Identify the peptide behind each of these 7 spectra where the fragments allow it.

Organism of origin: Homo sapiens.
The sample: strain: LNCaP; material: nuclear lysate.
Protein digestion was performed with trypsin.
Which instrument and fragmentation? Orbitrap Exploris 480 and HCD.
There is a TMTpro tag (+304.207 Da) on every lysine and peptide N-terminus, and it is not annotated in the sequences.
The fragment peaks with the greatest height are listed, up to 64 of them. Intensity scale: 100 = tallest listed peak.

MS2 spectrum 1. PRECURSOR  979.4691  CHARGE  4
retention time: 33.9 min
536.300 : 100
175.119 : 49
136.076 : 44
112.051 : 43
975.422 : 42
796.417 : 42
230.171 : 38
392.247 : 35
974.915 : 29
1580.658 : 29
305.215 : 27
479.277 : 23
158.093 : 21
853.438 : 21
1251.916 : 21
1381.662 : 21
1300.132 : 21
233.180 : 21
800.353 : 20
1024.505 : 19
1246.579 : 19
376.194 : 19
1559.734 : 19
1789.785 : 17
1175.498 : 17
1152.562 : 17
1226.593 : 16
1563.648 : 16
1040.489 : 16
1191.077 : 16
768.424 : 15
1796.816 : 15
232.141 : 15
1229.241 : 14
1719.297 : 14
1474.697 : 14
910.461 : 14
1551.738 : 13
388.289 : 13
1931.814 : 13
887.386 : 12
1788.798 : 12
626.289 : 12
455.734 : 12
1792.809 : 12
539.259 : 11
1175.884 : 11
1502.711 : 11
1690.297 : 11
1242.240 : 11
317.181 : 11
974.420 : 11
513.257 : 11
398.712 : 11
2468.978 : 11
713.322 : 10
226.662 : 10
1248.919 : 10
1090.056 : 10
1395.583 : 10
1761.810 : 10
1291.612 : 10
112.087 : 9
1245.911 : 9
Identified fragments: 175.119 = y1 +R | 232.141 = y2 +G | 376.194 = y4 +GS | 539.259 = y5 +Y | 626.289 = y6 +S | 713.322 = y7 +S | 800.353 = y8 +S | 887.386 = y9 +S | 974.420 = y10 +S | 1175.498 = y13 +GGS | 1395.583 = y15 +GY | 1580.658 = y17 +QG | 974.915 = y20 2+ +PRN(+0.98) | 1191.077 = y21 2+ +K | 1226.593 = y22 2+ +A | 1300.132 = y23 2+ +F | 1381.662 = y24 2+ +Y | 1502.711 = y27 2+ +GGQ | 1559.734 = y29 2+ +GG | 1761.810 = y33 2+ | 392.247 = b1 +S | 479.277 = b2 +S | 536.300 = b3 +G | 796.417 = b5 +PY | 853.438 = b6 +G | 910.461 = b7 +G | 1024.505 = b9 +GG | 1152.562 = b10 +Q | 158.093 = y1-NH3 | 1931.814 = y20-NH3 | 1291.612 = y23-NH3 2+ | 768.424 = a5 | 112.087 = imm(R-NH3) | 136.076 = imm(Y) | 305.215 = intact tag | 975.422 = y20 2+ isotope
Sequences that fit:
#1 SSGPYGGGGQYFAKPRN(+0.98)QGGYGGSSSSSSYGSGR at M+1 (confidence 80%)
#2 SSGPYGGGGQYFAKPRNQ(+0.98)GGYGGSSSSSSYGSGR at M+1 (confidence 10%)

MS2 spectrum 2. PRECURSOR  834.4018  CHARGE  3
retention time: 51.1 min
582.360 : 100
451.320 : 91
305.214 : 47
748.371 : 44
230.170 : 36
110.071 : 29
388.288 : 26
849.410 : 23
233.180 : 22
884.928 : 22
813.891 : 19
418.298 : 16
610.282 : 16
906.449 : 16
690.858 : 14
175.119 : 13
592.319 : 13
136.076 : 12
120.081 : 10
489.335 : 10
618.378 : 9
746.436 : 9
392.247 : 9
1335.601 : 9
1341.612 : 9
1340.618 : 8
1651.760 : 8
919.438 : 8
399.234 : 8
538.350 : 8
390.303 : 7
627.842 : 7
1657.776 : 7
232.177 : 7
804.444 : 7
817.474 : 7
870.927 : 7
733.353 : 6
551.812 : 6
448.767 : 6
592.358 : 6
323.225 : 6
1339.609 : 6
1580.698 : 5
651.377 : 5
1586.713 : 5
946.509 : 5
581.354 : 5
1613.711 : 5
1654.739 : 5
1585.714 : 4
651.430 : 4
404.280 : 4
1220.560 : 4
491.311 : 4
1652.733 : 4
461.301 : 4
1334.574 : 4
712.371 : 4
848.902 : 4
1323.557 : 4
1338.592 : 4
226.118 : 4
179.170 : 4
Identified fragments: 451.320 = y1 +K | 418.298 = b1 +L | 489.335 = b2 +A | 618.378 = b3 +E | 746.436 = b4 +Q | 817.474 = b5 +A | 946.509 = b6 +E | 551.812 = b7 2+ +R | 690.858 = b9 2+ +YD | 748.371 = b10 2+ +D | 813.891 = b11 2+ +M | 849.410 = b12 2+ +A | 390.303 = a1 | 136.076 = imm(Y) | 305.214 = intact tag
Sequences that fit:
#1 LAEQAERYDDMATCM(+15.99)K at M+2 (confidence 55%)
#2 LAEQAERYDDM(+15.99)ATCMK at M+2 (confidence 35%)

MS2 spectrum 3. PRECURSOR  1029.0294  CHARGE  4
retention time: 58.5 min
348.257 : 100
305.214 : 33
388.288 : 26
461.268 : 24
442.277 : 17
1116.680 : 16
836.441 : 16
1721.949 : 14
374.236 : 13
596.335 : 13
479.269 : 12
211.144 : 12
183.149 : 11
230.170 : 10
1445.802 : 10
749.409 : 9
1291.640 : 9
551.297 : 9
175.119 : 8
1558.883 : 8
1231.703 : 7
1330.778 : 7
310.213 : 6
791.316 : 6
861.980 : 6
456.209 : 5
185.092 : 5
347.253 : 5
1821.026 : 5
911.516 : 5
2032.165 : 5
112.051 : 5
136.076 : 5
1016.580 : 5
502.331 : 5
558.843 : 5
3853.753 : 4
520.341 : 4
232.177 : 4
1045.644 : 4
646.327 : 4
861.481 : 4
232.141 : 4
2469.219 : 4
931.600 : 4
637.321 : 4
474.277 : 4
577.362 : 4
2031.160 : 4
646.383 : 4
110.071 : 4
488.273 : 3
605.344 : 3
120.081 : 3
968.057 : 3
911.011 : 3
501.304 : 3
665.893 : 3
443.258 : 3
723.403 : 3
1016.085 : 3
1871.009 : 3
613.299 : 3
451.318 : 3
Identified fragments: 175.119 = y1 +R | 1291.640 = y10 | 646.327 = y10 2+ | 1116.680 = b7 | 1445.802 = b10 +EEA | 110.071 = imm(H)
Sequences that fit:
#1 SLLEIQQEEARQM(+15.99)QKQQQQQQQHQQPNR at M+1 (confidence 15%)
#2 SLLEIQQEEARQM(+15.99)QKQQQ(+0.98)QQQQHQQPNR (confidence 10%)
#3 SLLEIQQEEARQM(+15.99)QKQ(+0.98)QQQQQQHQQPNR (confidence 10%)
#4 SLLEIQQEEARQM(+15.99)Q(+0.98)KQQQQQQQHQQPNR (confidence 10%)
#5 none of these (confidence 55%)

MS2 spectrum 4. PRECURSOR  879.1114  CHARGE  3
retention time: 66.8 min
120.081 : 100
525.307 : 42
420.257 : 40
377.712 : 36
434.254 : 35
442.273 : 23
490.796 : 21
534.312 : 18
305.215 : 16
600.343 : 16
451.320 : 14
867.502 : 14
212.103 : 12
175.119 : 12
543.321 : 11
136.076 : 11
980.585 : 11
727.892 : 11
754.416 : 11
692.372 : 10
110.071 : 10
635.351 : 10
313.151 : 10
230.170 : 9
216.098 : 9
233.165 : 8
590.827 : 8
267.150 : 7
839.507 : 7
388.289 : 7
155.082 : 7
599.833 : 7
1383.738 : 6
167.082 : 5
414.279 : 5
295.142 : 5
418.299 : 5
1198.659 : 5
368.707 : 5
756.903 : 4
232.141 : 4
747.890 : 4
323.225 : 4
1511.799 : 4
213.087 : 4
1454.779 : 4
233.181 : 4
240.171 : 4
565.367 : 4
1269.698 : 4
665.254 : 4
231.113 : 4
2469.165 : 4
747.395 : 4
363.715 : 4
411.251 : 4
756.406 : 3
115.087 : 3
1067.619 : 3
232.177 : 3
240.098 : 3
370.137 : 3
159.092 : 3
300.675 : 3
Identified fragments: 442.273 = b1 +H | 543.321 = b2 +T | 600.343 = b3 +G | 300.675 = b3 2+ | 754.416 = b5 +PG | 377.712 = b5 2+ | 867.502 = b6 +I | 434.254 = b6 2+ | 980.585 = b7 +L | 490.796 = b7 2+ | 1067.619 = b8 +S | 534.312 = b8 2+ | 1198.659 = b9 +M | 599.833 = b9 2+ | 1269.698 = b10 +A | 635.351 = b10 2+ | 1383.738 = b11 +N | 692.372 = b11 2+ | 1454.779 = b12 +A | 727.892 = b12 2+ | 1511.799 = b13 +G | 756.406 = b13 2+ | 525.307 = b2-H2O | 368.707 = b5-H2O 2+ | 590.827 = b9-H2O 2+ | 747.395 = b13-H2O 2+ | 747.890 = b13-NH3 2+ | 414.279 = a1 | 839.507 = a6 | 155.082 = GP internal | 212.103 = PN internal | 216.098 = NT internal | 267.150 = FF-CO internal | 295.142 = FF internal | 313.151 = PNT internal | 110.071 = imm(H) | 120.081 = imm(F) | 305.215 = intact tag | 756.903 = b13 2+ isotope
Sequences that fit:
#1 HTGPGILSMANAGPNTNGSQFFI (confidence 99%)
Theoretical neutral mass: 2634.3185 Da
Cleavages seen: 12 of 22

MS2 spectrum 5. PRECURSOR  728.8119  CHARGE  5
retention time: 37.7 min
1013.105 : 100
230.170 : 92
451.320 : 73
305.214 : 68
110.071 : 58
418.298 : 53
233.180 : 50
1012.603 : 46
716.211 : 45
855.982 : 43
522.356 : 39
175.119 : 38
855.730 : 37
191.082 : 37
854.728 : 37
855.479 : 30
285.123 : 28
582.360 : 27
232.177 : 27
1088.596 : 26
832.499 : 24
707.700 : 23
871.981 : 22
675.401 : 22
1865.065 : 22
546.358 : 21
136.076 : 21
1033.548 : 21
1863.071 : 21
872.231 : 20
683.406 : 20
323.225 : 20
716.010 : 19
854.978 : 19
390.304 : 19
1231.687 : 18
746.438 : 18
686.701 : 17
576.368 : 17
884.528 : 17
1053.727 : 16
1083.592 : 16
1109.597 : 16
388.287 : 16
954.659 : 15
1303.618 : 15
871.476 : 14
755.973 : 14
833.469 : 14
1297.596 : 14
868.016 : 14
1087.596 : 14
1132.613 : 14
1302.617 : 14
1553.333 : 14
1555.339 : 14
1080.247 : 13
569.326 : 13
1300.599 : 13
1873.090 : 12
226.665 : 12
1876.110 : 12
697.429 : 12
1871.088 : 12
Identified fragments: 175.119 = y1 +R | 418.298 = b1 +I | 546.358 = b2 +Q | 675.401 = b3 +E | 746.438 = b4 +A | 1033.548 = b7 +GTE | 1132.613 = b8 +V | 1231.687 = b9 +V | 832.499 = b10 2+ +K | 868.016 = b11 2+ +A | 390.304 = a1 | 136.076 = imm(Y) | 305.214 = intact tag
Sequences that fit:
#1 IQEAGTEVVKAKAGAGSATLSM(+15.99)AYAGAR at M+3 (confidence 90%)
Theoretical neutral mass: 3636.0127 Da
Cleavages seen: 10 of 27

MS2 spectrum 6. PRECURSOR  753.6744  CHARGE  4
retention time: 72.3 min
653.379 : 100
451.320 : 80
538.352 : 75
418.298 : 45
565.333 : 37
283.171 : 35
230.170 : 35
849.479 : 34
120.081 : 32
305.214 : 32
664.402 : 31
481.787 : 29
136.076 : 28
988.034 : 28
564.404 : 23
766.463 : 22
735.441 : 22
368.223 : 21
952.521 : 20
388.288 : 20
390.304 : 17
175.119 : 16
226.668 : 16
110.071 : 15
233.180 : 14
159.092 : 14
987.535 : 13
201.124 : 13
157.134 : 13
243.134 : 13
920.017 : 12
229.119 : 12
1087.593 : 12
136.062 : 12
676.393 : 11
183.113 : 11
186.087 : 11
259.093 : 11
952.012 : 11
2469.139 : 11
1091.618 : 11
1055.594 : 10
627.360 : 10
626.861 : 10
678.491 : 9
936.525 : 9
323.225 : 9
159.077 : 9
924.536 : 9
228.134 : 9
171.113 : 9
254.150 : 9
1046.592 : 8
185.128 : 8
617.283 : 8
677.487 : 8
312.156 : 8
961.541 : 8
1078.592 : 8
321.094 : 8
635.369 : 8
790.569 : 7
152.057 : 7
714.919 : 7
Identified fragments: 451.320 = y1 +K | 538.352 = y2 +S | 653.379 = y3 +D | 766.463 = y4 +L | 924.536 = y6 +SA | 418.298 = b1 +I | 565.333 = b2 +M(+15.99) | 664.402 = b3 +V | 735.441 = b4 +A | 849.479 = b5 +N | 1091.618 = b7 +IE | 952.012 = b14 2+ | 987.535 = b15 2+ +A | 1087.593 = b17 2+ +LS | 635.369 = y3-H2O | 1078.592 = b17-H2O 2+ | 390.304 = a1 | 157.134 = AL-CO internal | 159.077 = SA internal | 171.113 = VA internal | 183.113 = LS-H2O internal | 185.128 = AL internal | 186.087 = AN internal | 201.124 = LS internal | 228.134 = NI internal | 229.119 = EV internal | 243.134 = IE internal | 259.093 = EE internal | 305.214 = intact tag | 952.521 = b14 2+ isotope | 988.034 = b15 2+ isotope
Sequences that fit:
#1 IM(+15.99)VANIEEVLQRGEALSALDSK at M+1 (confidence 99%)
Theoretical neutral mass: 3009.6666 Da
Cleavages seen: 14 of 21

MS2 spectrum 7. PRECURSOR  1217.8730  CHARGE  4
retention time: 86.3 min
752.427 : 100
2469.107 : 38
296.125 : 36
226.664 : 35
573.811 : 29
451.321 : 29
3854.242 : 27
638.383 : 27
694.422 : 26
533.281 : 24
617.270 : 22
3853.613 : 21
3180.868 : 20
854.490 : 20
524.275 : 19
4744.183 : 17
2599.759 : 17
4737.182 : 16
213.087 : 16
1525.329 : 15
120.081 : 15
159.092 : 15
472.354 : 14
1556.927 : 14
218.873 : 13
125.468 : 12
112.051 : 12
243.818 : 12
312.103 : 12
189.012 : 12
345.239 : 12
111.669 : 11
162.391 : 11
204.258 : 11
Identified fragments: 451.321 = y1 +K | 694.422 = y3 +GW | 1556.927 = y7 | 638.383 = b3 +IGY | 752.427 = b4 +N | 120.081 = imm(F) | 159.092 = imm(W)
Sequences that fit:
#1 IGYNPDTVAFVPISGWN(+0.98)GDNM(+15.99)LEPSANMPWFKGWK (confidence 20%)
#2 IGYNPDTVAFVPISGWNGDNM(+15.99)LEPSANMPWFKGWK at M+1 (confidence 15%)
#3 IGYNPDTVAFVPISGWNGDNMLEPSANM(+15.99)PWFKGWK at M+1 (confidence 15%)
#4 none of these (confidence 50%)